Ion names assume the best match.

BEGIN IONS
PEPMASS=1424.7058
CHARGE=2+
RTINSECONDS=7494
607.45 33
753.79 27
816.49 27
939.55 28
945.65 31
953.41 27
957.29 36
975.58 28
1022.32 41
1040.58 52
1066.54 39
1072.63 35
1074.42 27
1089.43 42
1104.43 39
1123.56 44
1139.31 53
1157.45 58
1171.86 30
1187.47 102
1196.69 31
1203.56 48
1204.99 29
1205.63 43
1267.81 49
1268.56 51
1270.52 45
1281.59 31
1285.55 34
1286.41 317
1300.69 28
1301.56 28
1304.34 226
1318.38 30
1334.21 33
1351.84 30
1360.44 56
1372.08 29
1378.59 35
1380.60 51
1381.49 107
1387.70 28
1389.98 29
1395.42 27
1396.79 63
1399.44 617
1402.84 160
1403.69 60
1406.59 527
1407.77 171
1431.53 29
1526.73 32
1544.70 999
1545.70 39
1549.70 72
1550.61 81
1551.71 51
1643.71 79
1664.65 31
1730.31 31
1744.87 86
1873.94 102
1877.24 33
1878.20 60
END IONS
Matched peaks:
mz,ion
1089.43,y11
1203.56,y12 +N
1431.53,y14 +PM
1544.70,y15 +L
1643.71,y16 +V
1744.87,y17 +T
1873.94,y18 +E
1104.43,b9
1205.63,b10 +T
1304.34,b11 +V
1526.73,y15-H2O
957.29,b8-H2O
1187.47,b10-H2O
1286.41,b11-H2O
1399.44,b12-H2O
1545.70,y15 isotope
Potential peptides:
* FVTEFFGFETVLPMNTGAEAVETALK (0.90)
Modifications: none
Molecular formula: C132H198N28O40S
Calculated monoisotopic mass: 2847.4041 Da
Intensity explained: 51%
Bonds covered: 7 of 25
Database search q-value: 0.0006
Taxon: Saccharomyces cerevisiae
Order not fixed by the main ion series: F1-F8, P13-M14, T16-K26

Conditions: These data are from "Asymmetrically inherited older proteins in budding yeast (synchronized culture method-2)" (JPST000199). Sample from Saccharomyces cerevisiae. Recorded for this sample: run type: fraction series; material: mother cells; time: one synchronized cell cycle from virgin G1 cells; fraction: 3. enzyme=trypsin. Acquisition instrument: LTQ Orbitrap. Expect fragment mass errors of up to 0.5 m/z.